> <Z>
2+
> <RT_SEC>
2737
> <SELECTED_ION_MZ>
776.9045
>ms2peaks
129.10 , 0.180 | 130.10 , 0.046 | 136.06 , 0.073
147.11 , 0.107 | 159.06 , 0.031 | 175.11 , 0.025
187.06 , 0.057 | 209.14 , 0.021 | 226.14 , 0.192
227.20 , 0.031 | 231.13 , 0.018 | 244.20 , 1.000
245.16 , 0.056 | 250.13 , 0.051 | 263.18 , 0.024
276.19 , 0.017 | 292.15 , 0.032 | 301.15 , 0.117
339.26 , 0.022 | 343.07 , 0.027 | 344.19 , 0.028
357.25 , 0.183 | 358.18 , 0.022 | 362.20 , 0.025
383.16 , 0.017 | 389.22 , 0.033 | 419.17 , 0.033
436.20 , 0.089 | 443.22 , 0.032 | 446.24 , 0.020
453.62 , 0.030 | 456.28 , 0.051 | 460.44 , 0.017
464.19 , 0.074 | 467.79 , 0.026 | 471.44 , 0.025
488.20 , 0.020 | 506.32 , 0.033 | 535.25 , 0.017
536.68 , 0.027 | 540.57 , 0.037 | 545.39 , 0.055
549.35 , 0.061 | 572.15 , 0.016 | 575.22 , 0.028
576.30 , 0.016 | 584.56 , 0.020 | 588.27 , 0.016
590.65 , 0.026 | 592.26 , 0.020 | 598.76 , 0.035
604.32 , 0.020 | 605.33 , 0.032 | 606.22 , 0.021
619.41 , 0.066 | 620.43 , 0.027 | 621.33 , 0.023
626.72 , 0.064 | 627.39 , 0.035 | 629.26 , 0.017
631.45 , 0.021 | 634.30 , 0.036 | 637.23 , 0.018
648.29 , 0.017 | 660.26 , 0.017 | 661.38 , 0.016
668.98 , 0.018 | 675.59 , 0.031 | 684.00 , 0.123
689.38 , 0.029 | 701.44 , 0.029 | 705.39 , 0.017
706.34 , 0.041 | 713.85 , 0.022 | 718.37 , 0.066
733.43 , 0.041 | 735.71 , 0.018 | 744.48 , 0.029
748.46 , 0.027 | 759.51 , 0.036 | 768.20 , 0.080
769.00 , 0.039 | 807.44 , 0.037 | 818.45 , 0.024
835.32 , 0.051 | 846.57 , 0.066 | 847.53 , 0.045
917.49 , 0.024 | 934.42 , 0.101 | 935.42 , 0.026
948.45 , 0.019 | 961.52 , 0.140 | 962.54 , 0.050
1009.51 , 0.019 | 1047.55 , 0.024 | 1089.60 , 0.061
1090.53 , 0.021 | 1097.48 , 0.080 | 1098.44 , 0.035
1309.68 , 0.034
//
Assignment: GENYKNEVYVLPK, firm, 99%
Modifications: none | Elemental formula: C71H109N17O22 | Mass error: +0.7 ppm | Share of listed intensity explained: 64% | Protein match: Adenosylhomocysteinase (ahcY, A0ABU5LNU6) | Location: 416-428 | Measured neutral mass: 1551.794 Da
Marked peaks: 129.10 is y1-H2O; 136.06 is Imm-Y; 147.11 is y1; 159.06 is a2; 187.06 is b2; 226.14 is y2-H2O; 244.20 is y2; 301.15 is b3; 339.26 is y3-H2O; 357.25 is y3; 358.18 is y3 iso1; 436.20 is a4; 456.28 is y4; 464.19 is b4; 575.22 is b5-NH3; 592.26 is b5; 619.41 is y5; 620.43 is y5 iso1; 684.00 is y11++; 689.38 is b6-NH3; 701.44 is y6-NH3; 706.34 is b6; 718.37 is y6; 768.20 is p-H2O++; 835.32 is b7; 917.49 is b8-NH3; 934.42 is b8; 935.42 is b8 iso1; 961.52 is y8; 962.54 is y8 iso1; 1089.60 is y9; 1090.53 is y9 iso1; 1097.48 is b9; 1098.44 is b9 iso1; 1309.68 is b11

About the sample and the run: Species listed for the study: Rhizobium sp. Leaf68 and Sphingomonas sp. Leaf257. Proteins were digested with trypsin. The mass spectrometer used was Orbitrap Fusion, with HCD as the fragmentation method. Fragments were measured at unit resolution, so match them within 0.5 m/z.